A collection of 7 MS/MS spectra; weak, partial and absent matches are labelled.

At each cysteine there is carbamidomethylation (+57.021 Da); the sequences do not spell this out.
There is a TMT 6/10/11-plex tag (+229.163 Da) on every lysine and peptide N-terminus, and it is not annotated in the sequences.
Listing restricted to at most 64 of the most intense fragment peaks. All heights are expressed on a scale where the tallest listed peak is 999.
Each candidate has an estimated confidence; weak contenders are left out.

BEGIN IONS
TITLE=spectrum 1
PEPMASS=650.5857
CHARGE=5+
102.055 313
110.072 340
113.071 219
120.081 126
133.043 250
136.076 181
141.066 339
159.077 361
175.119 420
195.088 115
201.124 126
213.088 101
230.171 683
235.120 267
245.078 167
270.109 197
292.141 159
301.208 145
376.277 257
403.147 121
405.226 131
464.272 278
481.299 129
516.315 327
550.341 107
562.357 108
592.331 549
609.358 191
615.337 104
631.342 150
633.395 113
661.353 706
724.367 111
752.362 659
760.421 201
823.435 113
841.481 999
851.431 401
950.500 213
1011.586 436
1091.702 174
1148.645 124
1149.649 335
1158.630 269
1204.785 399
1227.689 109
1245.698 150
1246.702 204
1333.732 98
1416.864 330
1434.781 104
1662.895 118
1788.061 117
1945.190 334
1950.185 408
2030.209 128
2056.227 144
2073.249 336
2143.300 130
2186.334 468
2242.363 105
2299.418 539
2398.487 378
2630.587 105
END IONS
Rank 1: AYQCVVLLQGKNPDITKAWK
How sure: confident
Peak assignments: {"133.043": "Imm-C(cam)", "136.076": "Imm-Y", "230.171": "tag ion", "301.208": "b1", "376.277": "y1", "464.272": "b2", "562.357": "y2", "592.331": "b3", "633.395": "y3", "724.367": "a4", "752.362": "b4", "823.435": "a5", "851.431": "b5", "950.500": "b6", "1091.702": "y5", "1204.785": "y6", "1416.864": "y8", "1945.190": "y11", "2056.227": "y12-NH3", "2073.249": "y12", "2186.334": "y13", "2299.418": "y14", "2398.487": "y15"}

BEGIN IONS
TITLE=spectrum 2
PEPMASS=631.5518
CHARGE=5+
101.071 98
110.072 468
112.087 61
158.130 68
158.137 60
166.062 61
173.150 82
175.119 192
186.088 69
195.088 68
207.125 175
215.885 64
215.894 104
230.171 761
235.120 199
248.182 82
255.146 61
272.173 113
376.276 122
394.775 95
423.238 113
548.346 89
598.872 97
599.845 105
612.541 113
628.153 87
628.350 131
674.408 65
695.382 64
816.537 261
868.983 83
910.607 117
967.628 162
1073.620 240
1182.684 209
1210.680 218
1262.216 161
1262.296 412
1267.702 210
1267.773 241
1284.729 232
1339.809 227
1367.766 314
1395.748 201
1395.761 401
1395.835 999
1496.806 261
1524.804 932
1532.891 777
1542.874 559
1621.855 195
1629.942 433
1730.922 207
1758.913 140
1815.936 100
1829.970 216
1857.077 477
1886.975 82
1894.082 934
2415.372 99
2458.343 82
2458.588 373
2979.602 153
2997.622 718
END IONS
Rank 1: QTKPCHGQEPHGAATQGPLAKPR
How sure: confident
Peak assignments: {"101.071": "Imm-Q", "110.072": "Imm-H", "112.087": "Imm-R-NH3", "175.119": "y1", "186.088": "internal GQ", "195.088": "internal HG", "207.125": "internal PH-CO", "230.171": "tag ion", "235.120": "internal PH", "255.146": "y2-NH3", "272.173": "y2", "423.238": "b7+++", "548.346": "y8++", "598.872": "y9++", "628.153": "prec-NH3^5", "628.350": "prec-NH3^5 13C", "816.537": "b3", "910.607": "y6", "967.628": "y7", "1073.620": "b5", "1182.684": "a6", "1210.680": "b6", "1267.702": "b7", "1267.773": "y10", "1367.766": "a8", "1395.761": "b8", "1395.835": "y12", "1496.806": "a9", "1524.804": "b9", "1532.891": "y13", "1621.855": "b10", "1629.942": "y14", "1730.922": "a11", "1758.913": "b11", "1815.936": "b12", "1886.975": "b13"}

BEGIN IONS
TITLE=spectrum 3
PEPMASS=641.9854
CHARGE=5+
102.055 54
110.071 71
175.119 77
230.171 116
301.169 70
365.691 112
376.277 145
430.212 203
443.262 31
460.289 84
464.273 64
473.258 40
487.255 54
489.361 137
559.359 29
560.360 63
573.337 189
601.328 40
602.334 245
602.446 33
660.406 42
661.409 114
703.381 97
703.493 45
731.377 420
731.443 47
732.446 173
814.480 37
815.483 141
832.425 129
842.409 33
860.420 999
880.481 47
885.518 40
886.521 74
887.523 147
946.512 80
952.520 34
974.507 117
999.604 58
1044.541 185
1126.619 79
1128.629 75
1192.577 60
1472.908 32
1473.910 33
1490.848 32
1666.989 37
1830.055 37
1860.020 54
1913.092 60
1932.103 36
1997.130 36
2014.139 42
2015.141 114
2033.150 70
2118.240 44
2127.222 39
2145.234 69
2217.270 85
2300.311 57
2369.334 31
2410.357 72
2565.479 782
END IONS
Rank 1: TKPNTKDHGYTTLATSVTLLK
How sure: probable
Peak assignments: {"110.071": "Imm-H", "230.171": "tag ion", "376.277": "y1", "489.361": "y2", "602.446": "y3", "703.493": "y4", "1472.908": "b7", "1473.910": "b7 13C", "1666.989": "b9", "1830.055": "b10", "1913.092": "b11-H2O", "2014.139": "b12-H2O", "2127.222": "b13-H2O", "2145.234": "b13", "2300.311": "b15-NH3"}

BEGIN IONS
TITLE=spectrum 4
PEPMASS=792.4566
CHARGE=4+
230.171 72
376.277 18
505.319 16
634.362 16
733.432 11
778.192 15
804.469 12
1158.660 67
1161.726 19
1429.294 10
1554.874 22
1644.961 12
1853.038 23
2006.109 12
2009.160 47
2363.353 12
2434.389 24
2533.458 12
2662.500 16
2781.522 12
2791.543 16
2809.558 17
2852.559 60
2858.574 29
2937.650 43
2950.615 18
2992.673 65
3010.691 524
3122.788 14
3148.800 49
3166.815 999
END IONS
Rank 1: LQHDQRVSELEKTQVAVLEEK
How sure: possible
Peak assignments: {"230.171": "tag ion", "376.277": "y1", "505.319": "y2", "634.362": "y3", "2006.109": "b13-NH3", "2533.458": "b18", "2662.500": "b19", "2791.543": "b20", "3166.815": "prec"}

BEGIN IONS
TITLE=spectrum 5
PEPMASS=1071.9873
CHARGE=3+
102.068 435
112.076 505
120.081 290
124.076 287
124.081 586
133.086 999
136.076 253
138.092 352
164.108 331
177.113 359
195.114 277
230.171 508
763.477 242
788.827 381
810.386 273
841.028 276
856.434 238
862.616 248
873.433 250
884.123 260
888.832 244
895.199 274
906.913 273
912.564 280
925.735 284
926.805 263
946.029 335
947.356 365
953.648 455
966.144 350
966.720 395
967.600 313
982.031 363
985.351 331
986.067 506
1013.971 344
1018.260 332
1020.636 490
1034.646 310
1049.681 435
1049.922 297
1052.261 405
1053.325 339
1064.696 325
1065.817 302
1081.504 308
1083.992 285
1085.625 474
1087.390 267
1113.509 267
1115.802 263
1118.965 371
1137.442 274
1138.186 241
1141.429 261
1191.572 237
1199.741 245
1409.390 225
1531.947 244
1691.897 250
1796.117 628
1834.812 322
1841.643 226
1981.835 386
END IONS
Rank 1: not identified

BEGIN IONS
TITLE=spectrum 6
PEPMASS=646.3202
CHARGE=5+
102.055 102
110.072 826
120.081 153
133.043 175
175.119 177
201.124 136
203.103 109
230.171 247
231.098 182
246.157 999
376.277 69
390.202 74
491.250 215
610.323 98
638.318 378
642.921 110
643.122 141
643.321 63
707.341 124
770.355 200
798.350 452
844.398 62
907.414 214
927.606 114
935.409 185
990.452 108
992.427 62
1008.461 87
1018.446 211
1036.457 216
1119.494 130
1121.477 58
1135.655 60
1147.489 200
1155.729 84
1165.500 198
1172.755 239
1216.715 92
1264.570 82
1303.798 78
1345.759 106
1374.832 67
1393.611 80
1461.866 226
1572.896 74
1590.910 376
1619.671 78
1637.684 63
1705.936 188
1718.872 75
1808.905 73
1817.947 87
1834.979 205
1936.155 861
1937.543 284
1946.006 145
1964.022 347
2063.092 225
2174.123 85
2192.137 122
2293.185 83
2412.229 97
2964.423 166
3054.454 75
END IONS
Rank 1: CTFCHTEVEEDESAMPKKDAR
How sure: confident
Peak assignments: {"102.055": "Imm-E", "110.072": "Imm-H", "120.081": "Imm-F", "133.043": "Imm-C(cam)", "175.119": "y1", "203.103": "internal TE-CO", "230.171": "tag ion", "231.098": "internal TE", "246.157": "y2", "390.202": "b1", "491.250": "b2", "610.323": "a3", "638.318": "b3", "642.921": "prec-NH3^5", "643.122": "prec-NH3^5 13C", "643.321": "prec-NH3^5 13C2", "770.355": "a4", "798.350": "b4", "907.414": "a5", "927.606": "internal PKKD", "935.409": "b5", "1008.461": "a6", "1018.446": "b6-H2O", "1036.457": "b6", "1147.489": "b7-H2O", "1155.729": "y6-NH3", "1165.500": "b7", "1172.755": "y6", "1264.570": "b8", "1303.798": "y7", "1374.832": "y8", "1393.611": "b9", "1461.866": "y9", "1572.896": "y10-H2O", "1590.910": "y10", "1619.671": "b11-H2O", "1637.684": "b11", "1705.936": "y11", "1817.947": "y12-NH3", "1834.979": "y12", "1946.006": "y13-H2O", "1964.022": "y13", "2063.092": "y14", "2174.123": "y15-H2O", "2192.137": "y15", "2293.185": "y16", "2412.229": "y17-H2O", "2964.423": "b19-H2O"}

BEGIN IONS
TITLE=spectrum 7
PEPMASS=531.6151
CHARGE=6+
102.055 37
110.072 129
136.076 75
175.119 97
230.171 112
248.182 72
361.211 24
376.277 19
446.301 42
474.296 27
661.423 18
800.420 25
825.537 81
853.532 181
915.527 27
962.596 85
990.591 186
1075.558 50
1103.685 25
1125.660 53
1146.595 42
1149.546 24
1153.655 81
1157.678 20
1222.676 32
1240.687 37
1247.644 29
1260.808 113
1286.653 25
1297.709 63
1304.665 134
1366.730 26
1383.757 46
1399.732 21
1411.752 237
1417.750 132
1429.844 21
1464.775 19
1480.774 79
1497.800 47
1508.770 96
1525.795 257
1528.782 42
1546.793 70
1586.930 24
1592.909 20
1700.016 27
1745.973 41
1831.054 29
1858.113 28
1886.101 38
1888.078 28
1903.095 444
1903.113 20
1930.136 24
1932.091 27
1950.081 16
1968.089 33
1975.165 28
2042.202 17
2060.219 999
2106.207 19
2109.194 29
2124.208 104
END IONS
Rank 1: unknown

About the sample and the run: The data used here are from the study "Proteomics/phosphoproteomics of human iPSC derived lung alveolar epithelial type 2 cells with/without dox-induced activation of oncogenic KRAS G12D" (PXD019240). The biological source of the sample is Homo sapiens. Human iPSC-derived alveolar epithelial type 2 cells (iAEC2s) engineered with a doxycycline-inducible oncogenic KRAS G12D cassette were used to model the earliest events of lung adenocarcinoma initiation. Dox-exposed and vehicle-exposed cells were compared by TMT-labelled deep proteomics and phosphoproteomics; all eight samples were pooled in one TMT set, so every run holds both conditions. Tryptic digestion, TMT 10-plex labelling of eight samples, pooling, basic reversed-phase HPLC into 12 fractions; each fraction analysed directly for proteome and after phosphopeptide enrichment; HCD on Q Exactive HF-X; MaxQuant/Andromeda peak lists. Protease: trypsin. Measured on Q Exactive HF-X. These are deconvoluted peaks, so an ion of higher charge, the precursor included, can appear at its 1+ m/z.